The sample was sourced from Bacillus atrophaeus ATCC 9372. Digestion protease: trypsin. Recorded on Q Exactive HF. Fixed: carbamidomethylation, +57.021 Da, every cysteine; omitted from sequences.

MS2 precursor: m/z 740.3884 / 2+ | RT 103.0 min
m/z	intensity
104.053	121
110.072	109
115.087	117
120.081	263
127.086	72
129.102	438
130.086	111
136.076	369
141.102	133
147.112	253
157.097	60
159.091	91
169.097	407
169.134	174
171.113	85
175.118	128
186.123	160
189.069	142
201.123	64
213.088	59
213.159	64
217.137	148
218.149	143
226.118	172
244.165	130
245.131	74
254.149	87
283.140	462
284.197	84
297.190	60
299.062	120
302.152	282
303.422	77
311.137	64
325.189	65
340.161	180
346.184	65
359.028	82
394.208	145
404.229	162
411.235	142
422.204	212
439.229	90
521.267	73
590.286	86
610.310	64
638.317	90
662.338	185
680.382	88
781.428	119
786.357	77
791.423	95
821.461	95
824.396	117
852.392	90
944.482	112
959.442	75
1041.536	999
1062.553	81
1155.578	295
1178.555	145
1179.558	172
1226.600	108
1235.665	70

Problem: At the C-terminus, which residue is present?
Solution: Lysine (K)

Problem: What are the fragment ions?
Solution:
m/z 147.11: y1+
m/z 218.15: y2+
m/z 404.23: y3+
m/z 680.38: y5+
m/z 781.43: y6+
m/z 944.48: y7+
m/z 1041.54: y8+
m/z 521.27: y8++
m/z 1155.58: y9+
m/z 1226.60: y10+
m/z 662.34: y11++
m/z 157.10: b2+
m/z 254.15: b3+
m/z 325.19: b4+
m/z 439.23: b5+
m/z 130.09: y1-NH3+
m/z 201.12: y2-NH3+
m/z 422.20: b5-NH3+
m/z 129.10: a2+
m/z 297.19: a4+
m/z 411.24: a5+
m/z 141.10: internal-PA-CO
m/z 169.10: internal-PA
m/z 226.12: internal-GPA
m/z 283.14: internal-PAN
m/z 340.16: internal-GPAN
m/z 638.32: internal-PYTYL
m/z 824.40: internal-PYTYLW
m/z 136.08: immonium Y
m/z 159.09: immonium W

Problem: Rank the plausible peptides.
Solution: VGPANPYTYLWAK, high, 99%

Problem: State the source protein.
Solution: endopeptidase La (BATR1942_05310, A0ABM5LW87), residues 63 to 75.

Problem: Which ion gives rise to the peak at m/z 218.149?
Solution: m/z: 218.149 | Ion: y2+ | Description: the last 2 residues (AK), charge 1+